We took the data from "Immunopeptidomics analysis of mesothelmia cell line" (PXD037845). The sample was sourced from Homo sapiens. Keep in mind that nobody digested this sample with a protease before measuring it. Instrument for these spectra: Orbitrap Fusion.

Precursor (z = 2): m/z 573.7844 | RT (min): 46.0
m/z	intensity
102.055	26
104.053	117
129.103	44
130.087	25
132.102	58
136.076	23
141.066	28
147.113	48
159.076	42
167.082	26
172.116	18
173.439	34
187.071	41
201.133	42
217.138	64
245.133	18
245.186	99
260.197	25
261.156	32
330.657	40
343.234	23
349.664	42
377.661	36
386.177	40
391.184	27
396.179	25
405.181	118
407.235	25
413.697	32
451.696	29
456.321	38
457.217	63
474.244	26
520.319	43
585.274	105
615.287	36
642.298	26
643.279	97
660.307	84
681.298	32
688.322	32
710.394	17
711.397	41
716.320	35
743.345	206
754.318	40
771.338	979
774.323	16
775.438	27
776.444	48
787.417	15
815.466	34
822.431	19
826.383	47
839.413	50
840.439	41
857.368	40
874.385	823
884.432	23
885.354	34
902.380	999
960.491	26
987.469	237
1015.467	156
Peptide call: GENRDAQMLI (99%)
Modified residues: none | Elemental formula: C46H79N15O17S | Protein: Transcription elongation factor SPT6 (SUPT6H, Q7KZ85) | Residues: 852-861 | Organism: Homo sapiens | Observed mass: 1145.554 Da | Stretches of unproven order: G1-E2, N3-R4, D5-A6
Labelled peaks:
102.055	26	imm E
104.053	117	imm M
129.103	44	none
130.087	25	none
132.102	58	y1+
136.076	23	none
141.066	28	none
147.113	48	none
159.076	42	a2+
167.082	26	none
172.116	18	none
173.439	34	none
187.071	41	b2+
201.133	42	none
217.138	64	int ML-CO
245.133	18	int ML
245.186	99	y2+
260.197	25	none
261.156	32	none
330.657	40	none
343.234	23	none
349.664	42	none
377.661	36	b7-NH3++
386.177	40	b7++
391.184	27	none
396.179	25	none
405.181	118	none
407.235	25	none
413.697	32	none
451.696	29	b8++
456.321	38	none
457.217	63	b4+
474.244	26	none
520.319	43	none
585.274	105	none
615.287	36	a6+
642.298	26	none
643.279	97	b6+
660.307	84	none
681.298	32	none
688.322	32	none
710.394	17	none
711.397	41	none
716.320	35	none
743.345	206	a7+
754.318	40	b7-NH3+
771.338	979	b7+
774.323	16	none
775.438	27	none
776.444	48	none
787.417	15	none
815.466	34	none
822.431	19	none
826.383	47	none
839.413	50	none
840.439	41	none
857.368	40	none
874.385	823	a8+
884.432	23	none
885.354	34	b8-NH3+
902.380	999	b8+
960.491	26	y8+
987.469	237	a9+
1015.467	156	b9+